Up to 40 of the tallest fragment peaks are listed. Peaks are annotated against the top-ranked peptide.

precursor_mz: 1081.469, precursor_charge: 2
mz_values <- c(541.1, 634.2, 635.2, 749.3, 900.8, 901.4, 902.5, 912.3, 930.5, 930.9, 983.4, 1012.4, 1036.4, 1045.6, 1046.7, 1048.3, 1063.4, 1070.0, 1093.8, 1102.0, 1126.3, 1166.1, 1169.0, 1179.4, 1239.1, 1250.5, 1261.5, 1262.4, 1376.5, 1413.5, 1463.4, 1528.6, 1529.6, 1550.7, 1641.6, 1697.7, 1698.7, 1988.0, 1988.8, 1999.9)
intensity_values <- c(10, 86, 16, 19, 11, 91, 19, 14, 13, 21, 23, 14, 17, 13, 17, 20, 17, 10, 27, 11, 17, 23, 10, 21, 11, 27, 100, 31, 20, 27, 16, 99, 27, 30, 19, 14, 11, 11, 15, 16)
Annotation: [(1261.5, "y(10)"), (1528.6, "b(10)"), (901.4, "b(5)"), (634.2, "y(5)"), (1262.4, "y(10)+i"), (1550.7, "y(13)"), (1413.5, "b(9)"), (1250.5, "b(8)"), (1529.6, "b(10)+i"), (983.4, "y(8)"), (1179.4, "b(7)"), (1376.5, "y(11)"), (1048.3, "b(6)"), (749.3, "y(6)"), (1641.6, "b(11)"), (902.5, "b(5)+i"), (635.2, "y(5)+i"), (1463.4, "y(12)"), (912.3, "y(7)"), (1697.7, "y(14)"), (1698.7, "y(14)+i")]
Shortlist:
1) (tmtpro)-C(cam)FSSDFMAYDIAC(cam)DR (confidence 0.99)
PTMs: a TMTpro tag on the N-terminus, carbamidomethylation on C1 and carbamidomethylation on C13; Explained intensity: 72%; Bond coverage: 11 of 14; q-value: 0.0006; Precursor neutral mass: 2160.923 Da; Order not fixed by the main ion series: A12-R15

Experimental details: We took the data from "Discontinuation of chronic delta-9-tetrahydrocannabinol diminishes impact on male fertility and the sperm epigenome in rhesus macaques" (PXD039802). The analysed material came from Macaca mulatta. Sample details: run type: fraction series; material: seminal fluid; mixed conditions: pre-THC, moderate THC, heavy THC and post-discontinuation samples plus pooled reference. The protein sample was treated with trypsin for digestion. Note that the instrument was Orbitrap Fusion. The fragment scans are low resolution (about ±0.5 m/z).